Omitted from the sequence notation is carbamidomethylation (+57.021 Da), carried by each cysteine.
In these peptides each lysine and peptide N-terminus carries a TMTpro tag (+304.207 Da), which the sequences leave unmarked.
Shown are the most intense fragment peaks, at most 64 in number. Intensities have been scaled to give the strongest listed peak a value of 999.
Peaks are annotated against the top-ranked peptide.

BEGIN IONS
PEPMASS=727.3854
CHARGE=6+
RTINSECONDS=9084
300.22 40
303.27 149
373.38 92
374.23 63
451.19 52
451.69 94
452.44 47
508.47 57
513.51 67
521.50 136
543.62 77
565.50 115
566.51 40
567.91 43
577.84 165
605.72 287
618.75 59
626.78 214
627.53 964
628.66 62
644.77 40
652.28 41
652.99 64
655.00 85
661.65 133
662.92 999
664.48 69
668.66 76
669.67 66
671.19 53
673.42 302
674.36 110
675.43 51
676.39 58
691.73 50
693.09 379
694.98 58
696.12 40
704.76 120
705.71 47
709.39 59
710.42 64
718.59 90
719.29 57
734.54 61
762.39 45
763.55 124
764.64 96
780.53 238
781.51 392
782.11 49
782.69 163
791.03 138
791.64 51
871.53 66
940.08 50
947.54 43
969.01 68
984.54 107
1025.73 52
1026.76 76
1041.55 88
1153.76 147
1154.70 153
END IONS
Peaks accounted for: y1 +K 451.69; y2 +G 508.47; y3 +P 605.72; y8++ 543.62; y11++ +PTT 693.09; b5 871.53; b6 +L 984.54; b7 +G 1041.55; b7++ 521.50
First choice: FCSGDLGPESILPDTQLLDPMLAEAPTTPLAQAPGK
Confidence: 0.90
Modified residues: only the fixed ones
Chemical formula: C181[13C]14H314N42[15N]4O61S2
Calculated monoisotopic mass: 4358.2675 Da
Mass error: +0.3 ppm
Protein: Long-chain fatty acid transport protein 1 (Slc27a1, Q60714)
Position in protein: 203-238
Protein's organism: Mus musculus
Precursor neutral mass: 4358.269 Da
Order not shown by the fragments: F1-D5, P8-A25, P26-T28, P29-A33

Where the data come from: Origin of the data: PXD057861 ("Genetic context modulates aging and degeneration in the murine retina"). The sample was sourced from Mus musculus. Recorded for this sample: material: retina; mixed conditions: nine mouse strains at 4, 12 and 18 months, both sexes, plus pooled carrier channel. The proteins underwent trypsin digestion. The mass spectrometer used was Orbitrap Eclipse, with CID as the fragmentation method. Fragment masses are of low resolution, good to about 0.5 m/z.